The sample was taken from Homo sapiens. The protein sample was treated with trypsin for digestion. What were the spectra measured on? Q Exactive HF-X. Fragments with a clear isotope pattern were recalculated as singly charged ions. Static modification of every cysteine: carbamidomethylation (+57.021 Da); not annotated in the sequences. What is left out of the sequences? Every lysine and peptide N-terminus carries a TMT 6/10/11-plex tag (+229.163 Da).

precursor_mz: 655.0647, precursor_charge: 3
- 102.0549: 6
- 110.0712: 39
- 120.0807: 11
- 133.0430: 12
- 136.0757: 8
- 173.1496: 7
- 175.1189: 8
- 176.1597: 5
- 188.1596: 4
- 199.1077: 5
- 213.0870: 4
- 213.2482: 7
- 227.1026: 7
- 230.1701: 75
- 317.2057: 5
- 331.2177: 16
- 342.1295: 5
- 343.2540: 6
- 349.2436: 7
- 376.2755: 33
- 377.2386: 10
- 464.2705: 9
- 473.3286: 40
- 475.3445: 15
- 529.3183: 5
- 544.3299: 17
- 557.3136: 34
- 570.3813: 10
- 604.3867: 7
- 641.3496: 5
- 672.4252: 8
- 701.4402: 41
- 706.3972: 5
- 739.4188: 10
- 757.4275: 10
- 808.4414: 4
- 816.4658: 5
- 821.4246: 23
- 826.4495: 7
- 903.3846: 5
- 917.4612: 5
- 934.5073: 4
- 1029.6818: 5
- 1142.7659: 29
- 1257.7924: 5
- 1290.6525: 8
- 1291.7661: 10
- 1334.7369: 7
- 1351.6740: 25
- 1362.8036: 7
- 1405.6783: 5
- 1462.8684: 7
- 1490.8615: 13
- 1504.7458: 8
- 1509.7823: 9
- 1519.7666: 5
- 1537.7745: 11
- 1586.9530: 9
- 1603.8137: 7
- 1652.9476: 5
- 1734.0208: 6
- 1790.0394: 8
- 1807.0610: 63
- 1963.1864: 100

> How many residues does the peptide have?
11 residues.

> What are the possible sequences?
- FSIEDLKAQPK | high, 99%

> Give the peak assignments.
376.2755: y1, 473.3286: y2, 672.4252: y4, 1029.6818: y5, 1142.7659: y6, 1257.7924: y7, 1586.9530: y10, 377.2386: b1, 464.2705: b2, 706.3972: b4, 821.4246: b5, 934.5073: b6, 1291.7661: b7, 1362.8036: b8, 1490.8615: b9, 349.2436: a1, 1462.8684: a9, 1963.1864: prec, 102.0549: Imm-E, 120.0807: Imm-F, 230.1701: tag ion

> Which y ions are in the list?
y1, y2, y4, y5, y6, y7 and y10.

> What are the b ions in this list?
b1, b2, b4, b5, b6, b7, b8 and b9.